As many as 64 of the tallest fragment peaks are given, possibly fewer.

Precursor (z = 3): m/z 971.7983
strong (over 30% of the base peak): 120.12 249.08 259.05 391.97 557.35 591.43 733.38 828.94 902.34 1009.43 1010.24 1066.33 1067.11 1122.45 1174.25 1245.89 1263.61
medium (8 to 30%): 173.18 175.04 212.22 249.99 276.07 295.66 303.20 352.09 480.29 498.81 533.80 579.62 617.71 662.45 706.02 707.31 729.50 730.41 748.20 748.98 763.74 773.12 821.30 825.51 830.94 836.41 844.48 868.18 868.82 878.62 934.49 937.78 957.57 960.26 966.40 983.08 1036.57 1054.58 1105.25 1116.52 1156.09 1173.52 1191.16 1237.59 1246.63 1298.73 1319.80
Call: EFFGSSQLSQFMDQTNPLSEVTHKR - 90%
Chemical formula: C127H193N35O42S; Intensity explained: 32%; Backbone bonds with an ion: 9 of 24; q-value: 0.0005; Source protein: DNA-directed RNA polymerase subunit beta (rpoB, A9W8N8); Residues: 512-536; Species: Methylorubrum extorquens; Precursor neutral mass: 2912.373 Da
Interpreted peaks:
imm(F)	120.12
y1	175.04
a2	249.08
b2-H2O	259.05
y2	303.20
y9++	533.80
y22+++	830.94
y15++	902.34
y17++	1009.43
y18++	1066.33
y20++	1173.52
b22++	1237.59
y22++	1245.89

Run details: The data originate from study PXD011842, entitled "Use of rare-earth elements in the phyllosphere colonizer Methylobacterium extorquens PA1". The origin of the sample is Methylorubrum extorquens PA1. Recorded for this sample: strain: PA1; material: bacterial cells. enzyme=trypsin. Note that the data were acquired on Orbitrap Fusion with HCD fragmentation. MS2 resolution: low (0.5 m/z tolerance).